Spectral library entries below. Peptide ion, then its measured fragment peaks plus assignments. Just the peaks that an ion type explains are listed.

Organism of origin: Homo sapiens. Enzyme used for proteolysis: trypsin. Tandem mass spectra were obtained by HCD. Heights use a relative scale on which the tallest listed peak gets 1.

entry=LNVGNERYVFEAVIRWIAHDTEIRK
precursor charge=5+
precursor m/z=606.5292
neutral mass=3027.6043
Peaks
110.072 , 0.502 H immonium
120.081 , 0.249 F immonium
200.140 , 0.193 a2
211.108 , 0.373 b2-NH3
228.135 , 1.000 b2
416.298 , 0.255 y3
449.742 , 0.394 y7^2
545.342 , 0.173 y4
569.990 , 0.187 y14^3
570.327 , 0.283 y14^3 13C
646.390 , 0.622 y5
662.024 , 0.213 y16^3
662.360 , 0.476 y16^3 13C
761.418 , 0.873 y6
769.434 , 0.136 y12^2
769.935 , 0.149 y12^2 13C
818.968 , 0.141 y13^2
819.475 , 0.177 y13^2 13C
854.490 , 0.254 y14^2
854.988 , 0.366 y14^2 13C
898.477 , 0.157 y7
901.481 , 0.714 y22^3
919.007 , 0.272 y15^2
992.541 , 0.232 y16^2
Probability correct: 0.99

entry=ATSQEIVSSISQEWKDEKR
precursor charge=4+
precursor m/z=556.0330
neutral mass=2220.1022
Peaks
101.072 , 0.149 Q immonium
102.055 , 0.146 E immonium
145.097 , 0.221 a2
159.092 , 0.132 W immonium
173.092 , 0.228 b2
173.129 , 0.217 int. SI-CO
175.119 , 0.494 y1
185.165 , 0.343 int. IV-CO
201.124 , 0.269 int. SI
213.160 , 0.171 int. IV
215.139 , 0.224 int. EI-CO
216.098 , 0.282 int. SQ
243.134 , 0.091 int. EI
303.215 , 0.208 y2
345.140 , 0.247 int. SQE
432.258 , 0.138 y3
440.232 , 0.104 y10^3
499.215 , 0.103 b5-H2O
517.226 , 0.260 b5
547.285 , 0.131 y4
594.290 , 0.100 y9-H2O^2
603.299 , 0.578 y9^2
630.310 , 0.282 b6
659.841 , 0.250 y10^2
675.382 , 0.260 y5
703.359 , 0.396 y11^2
738.368 , 0.114 y12-NH3^2
746.873 , 1.000 y12^2
796.408 , 0.440 y13^2
861.463 , 0.137 y6
917.469 , 0.106 y15^2
990.508 , 0.152 y7
1205.596 , 0.142 y9
Probability correct: 0.99

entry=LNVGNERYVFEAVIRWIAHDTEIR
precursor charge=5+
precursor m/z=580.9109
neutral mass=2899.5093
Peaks
110.072 , 0.410 H immonium
120.081 , 0.303 F immonium
175.119 , 0.188 y1
186.124 , 0.512 int. NV-CO
200.140 , 0.130 a2
211.108 , 0.303 b2-NH3
214.118 , 0.120 int. NV
228.134 , 0.738 b2
288.203 , 0.597 y2
385.693 , 0.439 y6^2
417.245 , 0.094 y3
518.294 , 0.602 y4
527.296 , 0.191 y13^3
619.333 , 0.112 y15^3
633.321 , 0.845 y5
640.327 , 0.109 y10-NH3^2
705.386 , 0.252 y11^2
754.919 , 0.274 y12^2
770.379 , 0.253 y6
790.439 , 0.608 y13^2
839.775 , 0.125 y20^3
841.416 , 0.138 y7
846.451 , 0.099 y14-NH3^2
854.961 , 0.432 y14^2
858.780 , 1.000 y21^3
928.495 , 0.378 y15^2
965.500 , 0.092 b16-NH3^2
Probability correct: 0.99

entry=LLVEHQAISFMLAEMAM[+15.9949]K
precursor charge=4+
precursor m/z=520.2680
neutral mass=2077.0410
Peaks
102.055 , 0.074 E immonium
104.053 , 0.496 M immonium
120.081 , 1.000 F immonium
129.103 , 0.129 y1-H2O
130.086 , 0.043 y1-NH3
147.113 , 0.113 y1
157.134 , 0.052 int. AI-CO
173.092 , 0.112 int. AE-CO
185.128 , 0.064 int. AI
199.181 , 0.300 a2
201.087 , 0.116 int. AE
207.113 , 0.079 int. SF-CO
227.176 , 0.152 b2
230.150 , 0.117 y2-CH4SO
235.108 , 0.045 int. SF
294.148 , 0.228 y2
301.187 , 0.115 y3-CH4SO
304.133 , 0.043 y5-H2O^2
314.117 , 0.048 int. AEM-H2O
332.128 , 0.081 int. AEM
365.185 , 0.237 y3
396.225 , 0.067 b7^2
403.165 , 0.050 int. AEMA
432.228 , 0.193 y4-CH4SO
487.277 , 0.146 b9-H2O^2
496.228 , 0.323 y4
496.284 , 0.065 b9^2
561.271 , 0.187 y5-CH4SO
592.346 , 0.052 b5
607.260 , 0.092 y5-H2O
625.269 , 0.311 y5
632.307 , 0.361 y6-CH4SO
696.306 , 0.542 y6
720.404 , 0.096 b6
745.392 , 0.117 y7-CH4SO
791.441 , 0.262 b7
809.389 , 0.163 y7
904.526 , 0.175 b8
973.547 , 0.406 b9-H2O
991.558 , 0.206 b9
1120.615 , 0.219 b10-H2O
1138.627 , 0.125 b10
1269.665 , 0.067 b11
Probability correct: 0.99